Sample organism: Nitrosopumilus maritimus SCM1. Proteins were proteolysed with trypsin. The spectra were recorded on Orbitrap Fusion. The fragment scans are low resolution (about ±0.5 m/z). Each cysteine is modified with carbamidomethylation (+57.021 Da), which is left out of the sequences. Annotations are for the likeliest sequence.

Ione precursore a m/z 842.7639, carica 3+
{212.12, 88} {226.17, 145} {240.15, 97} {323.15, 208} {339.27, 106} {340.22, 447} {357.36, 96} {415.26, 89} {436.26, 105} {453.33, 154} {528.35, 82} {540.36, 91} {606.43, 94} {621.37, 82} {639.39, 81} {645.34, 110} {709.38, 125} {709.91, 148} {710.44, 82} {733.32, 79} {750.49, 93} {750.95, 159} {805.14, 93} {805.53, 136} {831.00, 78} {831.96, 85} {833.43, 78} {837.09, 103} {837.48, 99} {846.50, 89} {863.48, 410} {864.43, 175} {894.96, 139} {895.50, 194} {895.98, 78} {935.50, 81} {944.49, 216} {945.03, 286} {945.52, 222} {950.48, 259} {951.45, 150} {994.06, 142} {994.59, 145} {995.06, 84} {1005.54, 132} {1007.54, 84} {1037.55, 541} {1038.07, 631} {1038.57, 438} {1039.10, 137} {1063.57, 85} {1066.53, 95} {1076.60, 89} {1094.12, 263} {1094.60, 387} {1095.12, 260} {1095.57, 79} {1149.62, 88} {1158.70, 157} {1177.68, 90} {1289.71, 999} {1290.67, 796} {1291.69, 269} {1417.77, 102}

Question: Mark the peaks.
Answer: 863.48 is y7, 950.48 is y8 +S, 1063.57 is y9 +L, 1289.71 is y11 +PE, 645.34 is y11^2, 1417.77 is y12 +K, 709.38 is y12^2, 894.96 is y15^2 +EIE, 944.49 is y16^2 +V, 994.06 is y17^2 +V, 1037.55 is y18^2 +S, 1094.12 is y19^2 +I, 805.14 is y21^3 +PQ, 212.12 is b2 +NP, 340.22 is b3 +Q, 453.33 is b4 +I, 540.36 is b5 +S, 639.39 is b6 +V, 935.50 is y16-H2O^2, 436.26 is b4-NH3, 621.37 is b6-H2O, 837.09 is prec-H2O^3, 864.43 is y7 13C, 951.45 is y8 13C, 1290.67 is y11 13C

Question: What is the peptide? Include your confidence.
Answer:
#1 NPQISVVEIEKPELSPSVMCNR 99%

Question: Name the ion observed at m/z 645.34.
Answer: The peak at m/z 645.34 comes from y11^2, that is, the last 11 residues (PELSPSVMCNR), charge 2+.

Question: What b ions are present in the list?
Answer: b2, b3, b4, b5 and b6.

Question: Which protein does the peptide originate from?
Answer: Small ribosomal subunit protein uS3 (rps3, A9A5I9), residues 77 to 98.